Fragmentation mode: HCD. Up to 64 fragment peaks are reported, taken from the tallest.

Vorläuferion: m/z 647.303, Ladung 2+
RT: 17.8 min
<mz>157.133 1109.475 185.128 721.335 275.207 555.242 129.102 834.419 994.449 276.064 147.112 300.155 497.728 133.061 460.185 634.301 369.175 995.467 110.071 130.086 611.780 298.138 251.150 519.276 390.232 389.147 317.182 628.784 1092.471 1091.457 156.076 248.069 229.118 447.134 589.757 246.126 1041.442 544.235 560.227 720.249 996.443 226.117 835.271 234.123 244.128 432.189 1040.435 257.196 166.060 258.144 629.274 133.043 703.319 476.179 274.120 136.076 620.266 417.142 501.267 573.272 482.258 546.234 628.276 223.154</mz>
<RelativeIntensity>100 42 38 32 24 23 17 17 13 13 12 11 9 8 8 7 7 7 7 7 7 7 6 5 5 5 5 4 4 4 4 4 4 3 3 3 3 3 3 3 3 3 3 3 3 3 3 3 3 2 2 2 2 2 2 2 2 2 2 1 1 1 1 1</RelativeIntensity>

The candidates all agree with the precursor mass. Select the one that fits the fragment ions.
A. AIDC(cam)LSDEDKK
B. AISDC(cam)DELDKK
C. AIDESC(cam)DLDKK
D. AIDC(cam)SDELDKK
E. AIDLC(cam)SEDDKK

Answer: A
Compare the matched b and y ions: 16 for A, 7 for B, 10 for C, 12 for D and 13 for E.

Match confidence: near certain, 99%
Assigned peaks: 147.112 is y1; 275.207 is y2; 390.232 is y3; 519.276 is y4; 634.301 is y5; 721.335 is y6; 834.419 is y7; 994.449 is y8; 497.728 is y8 2+; 1109.475 is y9; 555.242 is y9 2+; 611.780 is y10 2+; 185.128 is b2; 300.155 is b3; 460.185 is b4; 573.272 is b5; 129.102 is y1-H2O; 130.086 is y1-NH3; 257.196 is y2-H2O; 501.267 is y4-H2O; 703.319 is y6-H2O; 1091.457 is y9-H2O; 546.234 is y9-H2O 2+; 157.133 is a2; 432.189 is a4; 229.118 is int. ID; 244.128 is int. DK; 246.126 is int. C(cam)L-CO; 248.069 is int. DC(cam)-CO; 274.120 is int. C(cam)L; 276.064 is int. DC(cam); 389.147 is int. IDC(cam); 447.134 is int. SDED; 476.179 is int. DC(cam)LS; 133.043 is immonium C(cam)